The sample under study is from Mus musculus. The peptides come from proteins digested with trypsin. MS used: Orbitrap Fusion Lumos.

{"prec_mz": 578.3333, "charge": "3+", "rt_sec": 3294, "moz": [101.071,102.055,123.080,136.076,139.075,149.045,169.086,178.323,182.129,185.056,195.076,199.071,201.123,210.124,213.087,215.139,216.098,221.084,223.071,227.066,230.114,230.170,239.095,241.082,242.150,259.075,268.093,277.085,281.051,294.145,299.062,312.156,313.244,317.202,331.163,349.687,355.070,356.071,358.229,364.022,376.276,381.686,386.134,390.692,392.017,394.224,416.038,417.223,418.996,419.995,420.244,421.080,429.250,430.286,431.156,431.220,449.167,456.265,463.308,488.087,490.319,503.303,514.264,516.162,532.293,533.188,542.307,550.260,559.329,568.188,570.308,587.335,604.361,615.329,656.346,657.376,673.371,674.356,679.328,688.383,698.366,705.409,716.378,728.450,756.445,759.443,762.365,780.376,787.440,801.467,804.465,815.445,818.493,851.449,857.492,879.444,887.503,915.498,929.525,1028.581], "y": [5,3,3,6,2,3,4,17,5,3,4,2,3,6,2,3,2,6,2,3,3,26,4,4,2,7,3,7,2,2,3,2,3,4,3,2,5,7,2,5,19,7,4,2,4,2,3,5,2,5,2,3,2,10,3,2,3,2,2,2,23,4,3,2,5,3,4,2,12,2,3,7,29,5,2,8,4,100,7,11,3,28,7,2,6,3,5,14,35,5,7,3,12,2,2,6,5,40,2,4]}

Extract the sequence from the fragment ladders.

For the precursor at m/z 578.3333 in charge state 3+, the neutral mass is 1731.978 Da.

y series | from C-terminus | start H2O + H+ (19.018):
y1 376.276: +357.258 = K(+229.16)
y2 490.319: +114.043 = N
y3 604.361: +114.042 = N
y4 705.409: +101.048 = T
y5 818.493: +113.084 = L/I
Gap from the last y ion to MH+: 914.49 = a gap, not read here

b series, reading in from the N-terminus, initial value a proton (1.007):
b1 317.202: +316.195 = S with the terminal +229.16
b2 430.286: +113.084 = L/I
b3 559.329: +129.043 = a mass that would fit E
b4 674.356: +115.027 = D
b5 787.440: +113.084 = L/I
b6 915.498: +128.058 = Q
b7 1028.581: +113.083 = L/I

Reading, N- to C-terminus: [TMT6plex]-SL[129.043 Da]DLQLTNNK[TMT6plex] (unresolved stretches are given as masses). L stands for leucine or isoleucine, which have the same mass.

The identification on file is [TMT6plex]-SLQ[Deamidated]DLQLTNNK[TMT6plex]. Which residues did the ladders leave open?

Q[Deamidated] weighs 129.043, for the gap of 129.043.
The peptide's calculated mass is 1731.977 Da.

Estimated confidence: near certain
Peaks accounted for:
y1: 376.276
y2: 490.319
y3: 604.361
y4: 705.409
y5: 818.493
b1: 317.202
b2: 430.286
b3: 559.329
b4: 674.356
b5: 787.440
b6: 915.498
b7: 1028.581
y3-NH3: 587.335
y4-NH3: 688.383
y5-NH3: 801.467
y6-NH3: 929.525
b3-NH3: 542.307
b4-H2O: 656.346
a5: 759.443
a6: 887.503
int LT: 215.139
int TN: 216.098
int LQ: 242.150
imm(Q): 101.071
whole tag: 230.170